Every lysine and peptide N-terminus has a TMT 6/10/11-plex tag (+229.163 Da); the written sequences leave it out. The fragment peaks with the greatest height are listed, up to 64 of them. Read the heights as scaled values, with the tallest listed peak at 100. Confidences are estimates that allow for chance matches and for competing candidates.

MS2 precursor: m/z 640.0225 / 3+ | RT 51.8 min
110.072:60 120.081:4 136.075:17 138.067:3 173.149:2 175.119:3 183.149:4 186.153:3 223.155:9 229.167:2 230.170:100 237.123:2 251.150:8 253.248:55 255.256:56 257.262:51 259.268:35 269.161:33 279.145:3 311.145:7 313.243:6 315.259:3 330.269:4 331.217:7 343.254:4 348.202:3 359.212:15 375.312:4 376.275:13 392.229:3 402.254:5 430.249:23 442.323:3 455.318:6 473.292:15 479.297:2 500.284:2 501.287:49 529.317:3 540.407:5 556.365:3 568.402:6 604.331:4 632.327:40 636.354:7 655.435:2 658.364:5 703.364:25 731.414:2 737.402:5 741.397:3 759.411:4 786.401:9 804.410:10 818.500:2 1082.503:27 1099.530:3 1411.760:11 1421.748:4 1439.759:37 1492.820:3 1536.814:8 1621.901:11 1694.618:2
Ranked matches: {"EAAMATYDKPIHI": 0.99}
Formula: C81[13C]8H142N18[15N]2O24S | Mass error: +1.1 ppm | Cleavages seen: 10 of 12 | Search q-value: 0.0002 | Taxon: Pisum sativum | Order not fixed by the main ion series: Y7-D8, H12-I13
Fragment annotation:
| m/z | ion |
|---|---|
| 110.072 | imm(H) |
| 136.075 | imm(Y) |
| 230.170 | tag ion |
| 251.150 | y2-H2O+ |
| 269.161 | y2+ |
| 331.217 | a1+ |
| 348.202 | internal PIH |
| 359.212 | b1+ |
| 402.254 | a2+ |
| 430.249 | b2+ |
| 455.318 | internal KP |
| 473.292 | a3+ |
| 479.297 | y4+ |
| 501.287 | b3+ |
| 568.402 | internal KPI |
| 604.331 | a4+ |
| 632.327 | b4+ |
| 636.354 | internal YDK |
| 703.364 | b5+ |
| 737.402 | internal TYDK |
| 786.401 | b6-H2O+ |
| 804.410 | b6+ |
| 1082.503 | b8+ |
| 1411.760 | a9+ |
| 1421.748 | b9-H2O+ |
| 1439.759 | b9+ |
| 1536.814 | b10+ |

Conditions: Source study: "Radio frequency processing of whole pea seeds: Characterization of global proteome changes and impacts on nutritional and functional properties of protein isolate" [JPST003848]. The sample under study is from Lathyrus oleraceus subsp. oleraceus. Recorded for this sample: material: seed protein isolate. Peptides were produced with trypsin as the protease. Instrument for these spectra: Q Exactive.